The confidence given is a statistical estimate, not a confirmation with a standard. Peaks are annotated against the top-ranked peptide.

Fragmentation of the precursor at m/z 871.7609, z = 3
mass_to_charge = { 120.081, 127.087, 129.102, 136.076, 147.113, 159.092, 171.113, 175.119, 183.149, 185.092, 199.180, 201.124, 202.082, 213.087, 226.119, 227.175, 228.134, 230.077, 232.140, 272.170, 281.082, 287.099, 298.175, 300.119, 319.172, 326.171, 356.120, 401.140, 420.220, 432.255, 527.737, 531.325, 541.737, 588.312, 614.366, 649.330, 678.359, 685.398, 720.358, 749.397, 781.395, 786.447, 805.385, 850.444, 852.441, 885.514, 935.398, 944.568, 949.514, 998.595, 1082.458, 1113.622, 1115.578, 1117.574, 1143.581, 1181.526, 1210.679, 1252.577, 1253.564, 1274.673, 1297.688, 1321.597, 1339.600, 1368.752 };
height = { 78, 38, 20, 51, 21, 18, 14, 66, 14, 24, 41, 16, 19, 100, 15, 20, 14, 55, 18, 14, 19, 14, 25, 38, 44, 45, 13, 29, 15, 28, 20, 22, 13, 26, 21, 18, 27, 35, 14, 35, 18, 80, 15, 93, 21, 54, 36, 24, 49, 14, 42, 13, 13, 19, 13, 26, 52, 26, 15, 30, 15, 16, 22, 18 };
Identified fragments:
- 175.119: y1 +R
- 232.140: y2 +G
- 319.172: y3 +S
- 432.255: y4 +L
- 531.325: y5 +V
- 678.359: y6 +M(ox)
- 749.397: y7 +A
- 850.444: y8 +T
- 949.514: y9 +V
- 1274.673: y12 +PDI
- 230.077: b2 +ND
- 287.099: b3 +G
- 401.140: b4 +N
- 935.398: b9
- 1082.458: b10 +F
- 541.737: b10^2
- 1181.526: b11 +V
- 1252.577: b12 +A
- 1339.600: b13 +S
- 614.366: y6-CH4SO
- 685.398: y7-CH4SO
- 786.447: y8-CH4SO
- 885.514: y9-CH4SO
- 998.595: y10-CH4SO
- 1113.622: y11-CH4SO
- 1210.679: y12-CH4SO
- 1368.752: y14-CH4SO
- 1321.597: b13-H2O
- 202.082: a2
- 171.113: int. VA
- 185.092: int. SP
- 201.124: int. VT
- 213.087: int. PD
- 226.119: int. PQ
- 300.119: int. SPD
- 326.171: int. PDI
- 120.081: immonium F
Sequence: NDGNPQTHAFVASPDIVTAM(ox)VLSGR [high]
Mass error: -1.7 ppm
Source protein: Aconitate hydratase, mitochondrial (PTSG_09116, F2UMS1)
Organism: Salpingoeca rosetta
Order not fixed by the main ion series: N1-D2, P5-A9, P14-I16

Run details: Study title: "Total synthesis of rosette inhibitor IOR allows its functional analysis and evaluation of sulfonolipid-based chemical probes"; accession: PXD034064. The protease used was trypsin.